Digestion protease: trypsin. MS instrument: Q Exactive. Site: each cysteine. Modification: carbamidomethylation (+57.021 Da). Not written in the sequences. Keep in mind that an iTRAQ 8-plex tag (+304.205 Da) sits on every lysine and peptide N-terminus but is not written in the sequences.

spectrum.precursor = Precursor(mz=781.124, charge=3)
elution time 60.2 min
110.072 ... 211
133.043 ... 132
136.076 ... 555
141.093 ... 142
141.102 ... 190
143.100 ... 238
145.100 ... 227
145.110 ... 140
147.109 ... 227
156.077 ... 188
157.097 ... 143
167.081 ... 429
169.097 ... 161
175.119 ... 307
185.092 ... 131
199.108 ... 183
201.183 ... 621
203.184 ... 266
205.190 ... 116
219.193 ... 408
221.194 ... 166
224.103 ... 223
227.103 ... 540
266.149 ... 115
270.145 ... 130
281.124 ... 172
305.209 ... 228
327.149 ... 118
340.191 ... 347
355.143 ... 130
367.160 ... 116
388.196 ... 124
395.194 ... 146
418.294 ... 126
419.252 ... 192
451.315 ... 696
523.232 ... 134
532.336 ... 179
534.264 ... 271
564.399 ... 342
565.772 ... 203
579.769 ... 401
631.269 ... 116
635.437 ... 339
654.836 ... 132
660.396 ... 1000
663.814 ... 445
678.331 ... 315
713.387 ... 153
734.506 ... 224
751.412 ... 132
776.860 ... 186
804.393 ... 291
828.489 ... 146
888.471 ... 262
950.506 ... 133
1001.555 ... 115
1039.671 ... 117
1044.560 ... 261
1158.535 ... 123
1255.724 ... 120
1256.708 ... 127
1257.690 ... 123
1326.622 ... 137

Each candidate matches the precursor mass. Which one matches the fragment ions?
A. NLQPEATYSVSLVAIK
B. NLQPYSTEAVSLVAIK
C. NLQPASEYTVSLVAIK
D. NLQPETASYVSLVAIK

C: NLQPASEYTVSLVAIK. The matched b and y ions number 7 for A, 7 for B, 9 for C and 7 for D.

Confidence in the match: 0.99
Fragment matches: imm Y at 136.076, b1 at 419.252, y1 at 451.315, b2 at 532.336, y2 at 564.399, y3 at 635.437, b3 at 660.396, y4 at 734.506, b5 at 828.489, b7 at 1044.560